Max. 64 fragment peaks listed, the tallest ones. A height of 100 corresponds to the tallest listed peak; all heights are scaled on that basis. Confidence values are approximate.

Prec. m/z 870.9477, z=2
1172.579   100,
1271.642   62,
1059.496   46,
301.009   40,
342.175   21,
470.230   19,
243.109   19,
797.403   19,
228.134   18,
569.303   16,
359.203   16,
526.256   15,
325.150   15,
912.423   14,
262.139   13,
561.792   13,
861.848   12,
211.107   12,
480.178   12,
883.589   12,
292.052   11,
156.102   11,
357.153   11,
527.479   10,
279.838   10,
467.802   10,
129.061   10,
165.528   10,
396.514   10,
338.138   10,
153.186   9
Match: LNNQVLFDK(+72.02)ATYDK
Chance of being right: 90%
Next best: n/a
Modifications: lactylation on K9
Mass error: +4.5 ppm
Explained intensity: 66%
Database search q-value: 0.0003
Matched peaks: 211.107 -> b2-NH3; 228.134 -> b2; 243.109 -> int. NQ; 262.139 -> y2; 325.150 -> b3-NH3; 342.175 -> b3; 357.153 -> int. NNQ; 470.230 -> b4; 526.256 -> y4; 569.303 -> b5; 797.403 -> y6; 912.423 -> y7; 1059.496 -> y8; 1172.579 -> y9; 1271.642 -> y10

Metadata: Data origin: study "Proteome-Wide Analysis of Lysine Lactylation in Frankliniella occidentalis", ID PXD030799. The sample comes from Frankliniella sp. BIOUG14947-G11. Whole thrips ground in liquid nitrogen, urea lysis, TCA precipitation, trypsin digestion, anti-L-lactyllysine antibody immunoaffinity enrichment; nanoLC reversed-phase C18, 60 min gradient, Orbitrap data-dependent MS/MS (HCD). Cleavage enzyme: trypsin. Tandem mass spectra were obtained on Q Exactive HF by means of HCD fragmentation.